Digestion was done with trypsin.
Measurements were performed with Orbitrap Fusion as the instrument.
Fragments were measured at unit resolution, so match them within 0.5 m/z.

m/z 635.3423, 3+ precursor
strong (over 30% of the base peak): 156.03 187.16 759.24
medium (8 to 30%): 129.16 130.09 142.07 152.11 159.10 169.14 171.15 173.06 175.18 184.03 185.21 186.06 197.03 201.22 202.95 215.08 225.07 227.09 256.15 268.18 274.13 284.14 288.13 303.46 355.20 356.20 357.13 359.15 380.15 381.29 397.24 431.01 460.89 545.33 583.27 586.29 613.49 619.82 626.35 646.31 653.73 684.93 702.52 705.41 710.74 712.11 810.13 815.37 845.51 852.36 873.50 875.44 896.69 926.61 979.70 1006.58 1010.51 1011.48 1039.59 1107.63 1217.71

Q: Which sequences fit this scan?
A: LTAAIEHELELTEGIKH (0.99)

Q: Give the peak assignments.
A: [(156.03, "y1"), (187.16, "a2"), (215.08, "b2"), (284.14, "y2"), (357.13, "b4"), (380.15, "y3-NH3"), (397.24, "y3"), (545.33, "b10-H2O^2"), (583.27, "y5"), (810.13, "y14^2"), (845.51, "y15^2"), (875.44, "b16^2"), (1039.59, "y9"), (1107.63, "b10")]

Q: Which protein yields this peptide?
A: FeS assembly protein SufD (MSMEI_3044, I7FLB0), residues 387 to 403.

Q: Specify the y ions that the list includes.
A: y1, y2, y3, y5, y9, y14 and y15.

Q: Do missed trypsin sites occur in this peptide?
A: The sequence shows 1: after K16.